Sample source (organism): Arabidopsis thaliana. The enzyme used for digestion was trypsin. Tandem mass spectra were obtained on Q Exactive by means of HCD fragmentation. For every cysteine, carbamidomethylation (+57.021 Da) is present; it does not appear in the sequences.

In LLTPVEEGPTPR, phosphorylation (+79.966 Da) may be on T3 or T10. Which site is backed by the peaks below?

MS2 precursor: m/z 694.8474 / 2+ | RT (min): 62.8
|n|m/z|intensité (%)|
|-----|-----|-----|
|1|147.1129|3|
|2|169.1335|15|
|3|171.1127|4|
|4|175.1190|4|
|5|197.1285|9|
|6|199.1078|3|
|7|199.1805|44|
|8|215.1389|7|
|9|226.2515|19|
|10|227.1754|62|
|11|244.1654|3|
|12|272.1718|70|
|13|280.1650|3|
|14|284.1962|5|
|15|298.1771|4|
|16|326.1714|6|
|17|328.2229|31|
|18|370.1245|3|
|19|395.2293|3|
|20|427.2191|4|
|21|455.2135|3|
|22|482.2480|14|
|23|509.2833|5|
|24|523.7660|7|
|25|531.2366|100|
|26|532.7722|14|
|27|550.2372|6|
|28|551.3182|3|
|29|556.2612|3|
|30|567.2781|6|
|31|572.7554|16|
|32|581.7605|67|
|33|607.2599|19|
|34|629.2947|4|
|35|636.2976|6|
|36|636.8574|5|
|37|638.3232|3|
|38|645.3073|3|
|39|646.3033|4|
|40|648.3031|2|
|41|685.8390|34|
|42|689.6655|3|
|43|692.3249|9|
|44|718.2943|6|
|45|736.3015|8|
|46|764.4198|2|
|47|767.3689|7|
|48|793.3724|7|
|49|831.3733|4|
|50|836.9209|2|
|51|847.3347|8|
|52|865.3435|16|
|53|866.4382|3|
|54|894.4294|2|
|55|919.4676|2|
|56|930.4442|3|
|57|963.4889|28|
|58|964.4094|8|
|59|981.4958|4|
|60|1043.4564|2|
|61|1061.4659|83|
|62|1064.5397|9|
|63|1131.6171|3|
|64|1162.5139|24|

Supporting ion data: b3 at 328.2229, y9++ at 531.2366 and y9 at 1061.4659. Fit: T10, not T3. The position is T10, as in LLTPVEEGPT(ph)PR.

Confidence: 99%
Explained peaks: PV-CO internal 169.1335, TP-CO internal 171.1127, y1 175.1190, PV internal 197.1285, TP internal 199.1078, a2 199.1805, LT internal 215.1389, b2 227.1754, y2 272.1718, TPV-H2O internal 280.1650, TPV internal 298.1771, PVE internal 326.1714, b3 328.2229, TPVE internal 427.2191, PVEE internal 455.2135, y9-H3PO4++ 482.2480, y5-H3PO4 509.2833, y9++ 531.2366, y10-H3PO4++ 532.7722, y4 550.2372, y10-H2O++ 572.7554, y10++ 581.7605, y5 607.2599, y11-H2O++ 629.2947, y6-H3PO4 638.3232, precursor-H2O++ 685.8390, y6-H2O 718.2943, y6 736.3015, b7-H2O 764.4198, y7-H3PO4 767.3689, y7-H2O 847.3347, y7 865.3435, y8-H3PO4 866.4382, y9-H3PO4 963.4889, y8 964.4094, y9-H2O 1043.4564, y9 1061.4659, y10-H3PO4 1064.5397, y10 1162.5139